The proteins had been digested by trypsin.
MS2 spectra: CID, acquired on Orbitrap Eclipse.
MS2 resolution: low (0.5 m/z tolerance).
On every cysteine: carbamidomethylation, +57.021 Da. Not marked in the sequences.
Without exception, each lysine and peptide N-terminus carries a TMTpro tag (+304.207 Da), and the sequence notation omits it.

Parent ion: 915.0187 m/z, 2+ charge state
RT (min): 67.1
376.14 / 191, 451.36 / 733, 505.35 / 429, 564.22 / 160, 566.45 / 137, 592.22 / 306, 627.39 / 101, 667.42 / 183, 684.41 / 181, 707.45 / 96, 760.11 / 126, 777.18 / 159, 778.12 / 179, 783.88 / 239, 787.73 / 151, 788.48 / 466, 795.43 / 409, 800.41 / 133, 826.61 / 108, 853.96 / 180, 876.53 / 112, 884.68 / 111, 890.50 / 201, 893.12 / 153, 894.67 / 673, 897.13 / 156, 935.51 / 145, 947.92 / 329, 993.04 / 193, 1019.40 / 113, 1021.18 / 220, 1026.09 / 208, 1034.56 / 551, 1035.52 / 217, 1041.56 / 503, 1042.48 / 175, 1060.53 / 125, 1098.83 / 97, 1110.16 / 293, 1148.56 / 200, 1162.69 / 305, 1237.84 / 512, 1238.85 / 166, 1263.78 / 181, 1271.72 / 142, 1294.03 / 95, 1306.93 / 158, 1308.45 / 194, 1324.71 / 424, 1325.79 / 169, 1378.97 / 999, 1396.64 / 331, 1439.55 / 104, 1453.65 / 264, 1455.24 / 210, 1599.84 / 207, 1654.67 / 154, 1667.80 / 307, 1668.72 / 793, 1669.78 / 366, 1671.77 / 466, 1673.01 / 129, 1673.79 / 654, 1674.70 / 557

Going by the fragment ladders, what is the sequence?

Precursor (2+) at m/z 915.0187: neutral mass 1828.023 Da.

y ions in order from the C-terminus, measured from water plus a proton (19.018):
y1 451.36: +432.34 = K(+304.21)
y2 566.45: +115.09 = D
y3 667.42: +100.97 = T
y4 795.43: +128.01 = Q
y5 894.67: +99.24 = V
y6 1041.56: +146.89 = F
y8 1237.84: +196.28 = possibly P + V
y9 1324.71: +86.87 = S
y10 1453.65: +128.94 = E
Whole peptide (MH+) minus the last y ion: 375.38 = A with the terminal +304.21

From the N-terminus, the b series, with one proton (1.007) as its origin:
b1 376.14: +375.13 = A with the terminal +304.21
b2 505.35: +129.21 = E
b3 592.22: +86.87 = S
b5 788.48: +196.26 = possibly P + V
b6 935.51: +147.03 = F
b7 1034.56: +99.05 = V
b8 1162.69: +128.13 = Q
b9 1263.78: +101.09 = T
b10 1378.97: +115.19 = D
MH+ - H2O - last b ion: 432.05 = K(+304.21)

That gives AES[196.26 Da]FVQTDK; these steps do not settle the rest.

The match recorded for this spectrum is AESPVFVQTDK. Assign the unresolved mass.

- PV: calculated 196.121, observed 196.26
Total: 1828.023 Da calculated, 1828.023 Da from the precursor.

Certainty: 99%
Peak labels: [(451.36, "y1"), (566.45, "y2"), (667.42, "y3"), (795.43, "y4"), (894.67, "y5"), (1041.56, "y6"), (1237.84, "y8"), (1324.71, "y9"), (1453.65, "y10"), (376.14, "b1"), (505.35, "b2"), (592.22, "b3"), (788.48, "b5"), (935.51, "b6"), (1034.56, "b7"), (1162.69, "b8"), (1263.78, "b9"), (1378.97, "b10"), (876.53, "y5-H2O"), (564.22, "a3"), (1035.52, "b7 13C"), (1042.48, "y6 13C"), (1238.85, "y8 13C"), (1325.79, "y9 13C")]